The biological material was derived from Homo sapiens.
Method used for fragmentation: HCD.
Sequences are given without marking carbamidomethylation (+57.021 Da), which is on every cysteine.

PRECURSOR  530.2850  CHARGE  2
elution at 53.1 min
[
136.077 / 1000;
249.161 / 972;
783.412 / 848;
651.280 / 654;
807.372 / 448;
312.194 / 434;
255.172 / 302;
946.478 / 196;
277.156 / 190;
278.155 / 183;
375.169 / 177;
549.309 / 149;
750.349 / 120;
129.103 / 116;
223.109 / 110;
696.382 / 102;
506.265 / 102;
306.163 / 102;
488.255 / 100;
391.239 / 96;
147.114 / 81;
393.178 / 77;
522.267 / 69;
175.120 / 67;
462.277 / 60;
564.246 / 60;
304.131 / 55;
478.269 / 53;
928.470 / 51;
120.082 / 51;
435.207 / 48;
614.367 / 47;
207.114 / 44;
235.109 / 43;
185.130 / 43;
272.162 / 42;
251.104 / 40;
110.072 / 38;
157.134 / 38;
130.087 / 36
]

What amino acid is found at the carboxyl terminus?
Lysine (K)

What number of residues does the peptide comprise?
It contains 9 residues.

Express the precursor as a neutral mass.
From (m/z − 1.00728) × 2 we get 1058.555 Da.

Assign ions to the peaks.
y1	147.114
y2	278.155
y3	391.239
y4	462.277
y5	549.309
y6	696.382
y7	783.412
y8	946.478
b2	277.156
y1-H2O	129.103
y1-NH3	130.087
y8-H2O	928.470
a2	249.161
internal AL-CO	157.134
internal AL	185.130
internal SF-CO	207.114
internal YS-CO	223.109
internal SF	235.109
internal YS	251.104
internal SAL	272.162
internal SFSA	393.178
immonium F	120.082
immonium Y	136.077

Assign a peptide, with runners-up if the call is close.
LYSFSALMK
Confidence: confident
Other possibilities: nothing close

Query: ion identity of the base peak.
m/z 136.077 is due to immonium Y, that is, the immonium ion of tyrosine.